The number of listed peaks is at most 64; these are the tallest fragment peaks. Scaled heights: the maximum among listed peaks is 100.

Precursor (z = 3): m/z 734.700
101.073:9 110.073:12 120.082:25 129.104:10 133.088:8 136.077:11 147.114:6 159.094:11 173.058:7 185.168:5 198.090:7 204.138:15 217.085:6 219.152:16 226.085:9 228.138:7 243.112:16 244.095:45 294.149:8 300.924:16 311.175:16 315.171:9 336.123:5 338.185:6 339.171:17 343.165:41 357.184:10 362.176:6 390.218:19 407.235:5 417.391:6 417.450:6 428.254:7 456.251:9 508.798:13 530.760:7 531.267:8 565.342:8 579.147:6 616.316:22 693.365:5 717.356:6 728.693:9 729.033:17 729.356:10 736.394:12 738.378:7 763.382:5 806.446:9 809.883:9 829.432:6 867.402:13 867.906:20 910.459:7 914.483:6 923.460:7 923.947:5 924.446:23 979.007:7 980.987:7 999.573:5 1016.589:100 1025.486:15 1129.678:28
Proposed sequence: QNILDELDHVN[Deamidated]FFPEWGK (99%)
Chemical formula: C102H144N24O31 | Calculated mass: 2201.0429 Da | Bonds covered: 11 of 17 | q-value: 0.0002 | Precursor neutral mass: 2201.078 Da
Fragment assignments: 120.082 Imm-F; 924.446 b8-17; 616.316 y5; 867.906 y14^2+ isotope; 390.218 y3; 729.033 precursor-18^3+ isotope; 339.171 b3-17; 243.112 b2; 204.138 y2; 1025.486 y8; 867.402 y14^2+; 110.073 Imm-H; 159.094 Imm-W; 129.104 y1-18; 226.085 b2-17; 728.693 precursor-18^3+; 101.073 a1; 809.883 y13^2+; 456.251 int(NILD); 531.267 b9-18^2+ isotope; 910.459 y7; 530.760 b9-18^2+; 923.460 b8-18; 362.176 int(VN[Deamidated]F); 147.114 y1; 338.185 b3-18; 923.947 y15^2+; 763.382 y6

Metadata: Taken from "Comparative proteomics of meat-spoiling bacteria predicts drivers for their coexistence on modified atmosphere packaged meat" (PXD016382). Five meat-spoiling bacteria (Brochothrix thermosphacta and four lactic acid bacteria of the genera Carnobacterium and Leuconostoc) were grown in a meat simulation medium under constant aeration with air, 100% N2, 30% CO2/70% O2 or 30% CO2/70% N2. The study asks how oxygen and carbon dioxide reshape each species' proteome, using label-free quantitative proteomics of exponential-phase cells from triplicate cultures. Protease used: trypsin. Instrument: Q Exactive HF-X (fragmentation by HCD).